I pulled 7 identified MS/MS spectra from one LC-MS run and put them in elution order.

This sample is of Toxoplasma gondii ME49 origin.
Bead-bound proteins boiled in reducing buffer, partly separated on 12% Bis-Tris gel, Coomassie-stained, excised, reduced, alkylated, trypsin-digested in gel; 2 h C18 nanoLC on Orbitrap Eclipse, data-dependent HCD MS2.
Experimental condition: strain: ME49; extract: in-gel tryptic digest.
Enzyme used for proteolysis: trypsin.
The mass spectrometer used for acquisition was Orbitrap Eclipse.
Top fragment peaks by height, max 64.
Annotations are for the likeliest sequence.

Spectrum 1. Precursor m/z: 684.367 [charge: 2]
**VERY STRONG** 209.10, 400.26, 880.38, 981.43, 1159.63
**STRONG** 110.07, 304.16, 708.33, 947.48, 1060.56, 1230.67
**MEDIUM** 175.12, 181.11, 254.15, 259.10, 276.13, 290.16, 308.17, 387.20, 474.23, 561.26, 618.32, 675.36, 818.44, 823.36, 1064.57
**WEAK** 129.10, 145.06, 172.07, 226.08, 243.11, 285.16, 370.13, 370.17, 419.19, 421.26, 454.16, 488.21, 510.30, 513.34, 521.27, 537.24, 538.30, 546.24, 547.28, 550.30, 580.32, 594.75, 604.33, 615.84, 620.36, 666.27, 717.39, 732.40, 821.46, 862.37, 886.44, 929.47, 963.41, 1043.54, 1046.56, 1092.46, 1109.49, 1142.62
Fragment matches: 175.12 -> y1, 304.16 -> y2, 419.19 -> y3, 547.28 -> y4, 618.32 -> y5, 717.39 -> y6, 818.44 -> y7, 947.48 -> y8, 1060.56 -> y9, 1159.63 -> y10, 580.32 -> y10²⁺, 1230.67 -> y11, 615.84 -> y11²⁺, 209.10 -> b2, 308.17 -> b3, 421.26 -> b4, 550.30 -> b5, 821.46 -> b8, 1064.57 -> b10, 929.47 -> y8-H2O, 1043.54 -> y9-NH3, 290.16 -> b3-H2O, 732.40 -> b7-H2O, 1046.56 -> b10-H2O, 181.11 -> a2, 675.36 -> p-H2O²⁺, 400.26 -> int(TVAK), 110.07 -> immonium H
Best hit: HAVLETVAKDER [secure]
Probably mixed in: SGNQTGDFSSPDR, 2+, precursor 684.29. Ions: 145.06 -> b2, 259.10 -> b3, 387.20 -> y3, 474.23 -> y4, 488.21 -> b5, 561.26 -> y5, 708.33 -> y6, 823.36 -> y7, 880.38 -> y8, 981.43 -> y9, 1109.49 -> y10

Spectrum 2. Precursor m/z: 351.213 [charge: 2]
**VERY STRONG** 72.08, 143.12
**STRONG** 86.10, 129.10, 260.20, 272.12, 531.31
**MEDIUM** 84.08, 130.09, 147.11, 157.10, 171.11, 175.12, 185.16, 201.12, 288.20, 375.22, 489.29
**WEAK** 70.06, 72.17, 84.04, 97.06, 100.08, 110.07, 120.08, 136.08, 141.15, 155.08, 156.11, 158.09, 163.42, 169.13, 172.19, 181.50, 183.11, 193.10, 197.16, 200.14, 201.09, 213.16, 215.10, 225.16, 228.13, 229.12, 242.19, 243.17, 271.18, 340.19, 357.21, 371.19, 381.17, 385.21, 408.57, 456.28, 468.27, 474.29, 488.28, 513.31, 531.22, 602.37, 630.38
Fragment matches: 147.11 -> y1, 260.20 -> y2, 375.22 -> y3, 474.29 -> y4, 531.31 -> y5, 630.38 -> y6, 171.11 -> b2, 228.13 -> b3, 129.10 -> y1-H2O, 130.09 -> y1-NH3, 242.19 -> y2-H2O, 243.17 -> y2-NH3, 357.21 -> y3-H2O, 456.28 -> y4-H2O, 513.31 -> y5-H2O, 143.12 -> a2, 200.14 -> a3, 157.10 -> int(VG), 201.12 -> int(DL-CO), 215.10 -> int(VD), 229.12 -> int(DL), 272.12 -> int(GVD), 371.19 -> int(VGVD), 385.21 -> int(GVDL), 72.08 -> immonium V, 84.08 -> immonium K-NH3, 86.10 -> immonium L/I
Best hit: AVGVDLK [secure]

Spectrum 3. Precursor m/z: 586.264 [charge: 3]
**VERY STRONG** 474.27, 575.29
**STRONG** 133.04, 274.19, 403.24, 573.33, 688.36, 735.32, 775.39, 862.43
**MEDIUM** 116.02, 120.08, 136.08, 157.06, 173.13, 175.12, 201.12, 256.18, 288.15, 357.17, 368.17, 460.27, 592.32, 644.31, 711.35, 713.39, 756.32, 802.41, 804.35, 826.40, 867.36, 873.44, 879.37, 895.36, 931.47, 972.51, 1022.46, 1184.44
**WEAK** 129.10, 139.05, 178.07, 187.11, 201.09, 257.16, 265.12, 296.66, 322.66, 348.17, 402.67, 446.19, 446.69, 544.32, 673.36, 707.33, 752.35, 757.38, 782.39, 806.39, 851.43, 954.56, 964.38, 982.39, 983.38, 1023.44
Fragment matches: 175.12 -> y1, 274.19 -> y2, 474.27 -> y4, 573.33 -> y5, 688.36 -> y6, 775.39 -> y7, 862.43 -> y8, 1022.46 -> y9, 256.18 -> b2, 460.27 -> b4, 575.29 -> b5, 288.15 -> b5²⁺, 735.32 -> b6, 368.17 -> b6²⁺, 895.36 -> b7, 982.39 -> b8, 1184.44 -> b10, 257.16 -> y2-NH3, 757.38 -> y7-H2O, 120.08 -> b2-NH3²⁺, 964.38 -> b8-H2O, 707.33 -> a6, 867.36 -> a7, 201.09 -> int(AE), 133.04 -> immonium C(cam)
Best hit: RVFGDC[Carbamidomethyl]C[Carbamidomethyl]SSDVAEVR [secure]

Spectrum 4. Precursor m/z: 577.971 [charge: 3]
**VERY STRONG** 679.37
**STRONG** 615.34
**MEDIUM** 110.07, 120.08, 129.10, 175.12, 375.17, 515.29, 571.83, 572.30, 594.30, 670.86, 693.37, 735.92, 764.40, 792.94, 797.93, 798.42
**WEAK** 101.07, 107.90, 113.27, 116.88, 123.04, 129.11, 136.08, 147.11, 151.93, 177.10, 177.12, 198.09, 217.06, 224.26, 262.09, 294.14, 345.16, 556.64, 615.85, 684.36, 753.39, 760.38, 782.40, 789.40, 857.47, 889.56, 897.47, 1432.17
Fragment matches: 175.12 -> y1, 760.38 -> y6, 515.29 -> y8²⁺, 571.83 -> y9²⁺, 615.34 -> y10²⁺, 679.37 -> y11²⁺, 735.92 -> y12²⁺, 792.94 -> y13²⁺, 262.09 -> b2, 375.17 -> b3, 670.86 -> y11-NH3²⁺, 198.09 -> b2-CH4SO, 798.42 -> b7-H2O, 556.64 -> p-CH4SO³⁺, 572.30 -> p-NH3³⁺, 101.07 -> immonium Q
Best hit: M[Oxidation]NIQSLLRPQVC[Carbamidomethyl]TR [secure]

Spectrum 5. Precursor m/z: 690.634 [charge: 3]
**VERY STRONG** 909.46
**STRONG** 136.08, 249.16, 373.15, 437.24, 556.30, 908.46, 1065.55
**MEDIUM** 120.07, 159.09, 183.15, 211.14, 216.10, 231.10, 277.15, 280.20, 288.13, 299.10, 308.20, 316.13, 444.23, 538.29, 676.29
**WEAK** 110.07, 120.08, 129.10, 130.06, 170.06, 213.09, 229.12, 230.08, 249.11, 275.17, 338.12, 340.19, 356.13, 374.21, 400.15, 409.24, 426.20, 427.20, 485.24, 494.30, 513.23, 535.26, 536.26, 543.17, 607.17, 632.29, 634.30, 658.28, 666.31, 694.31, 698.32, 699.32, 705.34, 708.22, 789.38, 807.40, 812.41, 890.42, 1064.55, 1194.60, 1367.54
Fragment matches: 120.07 -> y1, 249.11 -> y2, 556.30 -> y5, 277.15 -> b2, 694.31 -> b7, 807.40 -> b8, 1367.54 -> b14, 231.10 -> y2-H2O, 538.29 -> y5-H2O, 676.29 -> b7-H2O, 789.38 -> b8-H2O, 890.42 -> b9-H2O, 249.16 -> a2, 666.31 -> a7, 230.08 -> int(GDG), 308.20 -> int(PPL), 340.19 -> int(PLE), 437.24 -> int(PPLE), 136.08 -> immonium Y
Best hit: LYSGDGTLTGGDDDM[Oxidation]PPLET [probable]
Probably mixed in: WEGVPIYMEAGK, 2+, precursor 690.34. Ions: 275.17 -> y3, 316.13 -> b2, 373.15 -> b3, 698.32 -> y6, 908.46 -> y8, 1064.55 -> y10

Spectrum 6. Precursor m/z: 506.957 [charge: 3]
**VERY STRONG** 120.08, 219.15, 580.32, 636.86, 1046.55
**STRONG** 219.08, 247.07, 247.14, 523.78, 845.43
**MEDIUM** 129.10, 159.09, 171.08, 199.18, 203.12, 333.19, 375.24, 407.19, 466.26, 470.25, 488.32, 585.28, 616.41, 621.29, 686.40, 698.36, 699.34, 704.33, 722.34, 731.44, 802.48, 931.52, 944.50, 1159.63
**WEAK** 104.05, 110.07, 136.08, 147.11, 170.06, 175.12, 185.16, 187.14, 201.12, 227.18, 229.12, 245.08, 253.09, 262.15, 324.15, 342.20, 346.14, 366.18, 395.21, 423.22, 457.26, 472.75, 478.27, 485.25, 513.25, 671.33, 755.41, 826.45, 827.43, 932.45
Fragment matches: 175.12 -> y1, 262.15 -> y2, 375.24 -> y3, 488.32 -> y4, 616.41 -> y5, 731.44 -> y6, 802.48 -> y7, 931.52 -> y8, 466.26 -> y8²⁺, 1046.55 -> y9, 523.78 -> y9²⁺, 1159.63 -> y10, 580.32 -> y10²⁺, 636.86 -> y11²⁺, 686.40 -> y12²⁺, 247.14 -> b2, 457.26 -> y8-H2O²⁺, 219.15 -> a2, 199.18 -> int(IL-CO), 201.12 -> int(LS), 227.18 -> int(IL), 229.12 -> int(LD), 245.08 -> int(DE), 342.20 -> int(ILD), 120.08 -> immonium F
Best hit: FVILDEADKLLSR [secure]

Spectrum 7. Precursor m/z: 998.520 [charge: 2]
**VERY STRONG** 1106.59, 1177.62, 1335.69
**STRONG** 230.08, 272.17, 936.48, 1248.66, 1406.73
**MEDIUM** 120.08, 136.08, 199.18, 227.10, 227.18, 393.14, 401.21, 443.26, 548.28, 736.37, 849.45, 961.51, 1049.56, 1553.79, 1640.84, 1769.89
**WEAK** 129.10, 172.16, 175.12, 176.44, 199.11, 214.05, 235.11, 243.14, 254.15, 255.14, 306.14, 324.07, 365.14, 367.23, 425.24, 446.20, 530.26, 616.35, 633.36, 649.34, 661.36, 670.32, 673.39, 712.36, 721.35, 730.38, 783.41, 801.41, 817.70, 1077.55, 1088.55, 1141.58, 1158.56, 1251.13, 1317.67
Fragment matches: 175.12 -> y1, 272.17 -> y2, 401.21 -> y3, 548.28 -> y4, 649.34 -> y5, 736.37 -> y6, 849.45 -> y7, 936.48 -> y8, 1049.56 -> y9, 1106.59 -> y10, 1177.62 -> y11, 1248.66 -> y12, 1335.69 -> y13, 1406.73 -> y14, 1553.79 -> y15, 1640.84 -> y16, 1769.89 -> y17, 227.18 -> b2, 443.26 -> b4, 661.36 -> b6, 255.14 -> y2-NH3, 530.26 -> y4-H2O, 1317.67 -> y13-H2O, 425.24 -> b4-H2O, 730.38 -> b7-H2O, 801.41 -> b8-H2O, 199.18 -> a2, 633.36 -> a6, 199.11 -> int(EP-CO), 227.10 -> int(EP), 235.11 -> int(SF), 243.14 -> int(LE), 306.14 -> int(SFA), 120.08 -> immonium F
Best hit: LLESFASAAGLSLSTFEPR [secure]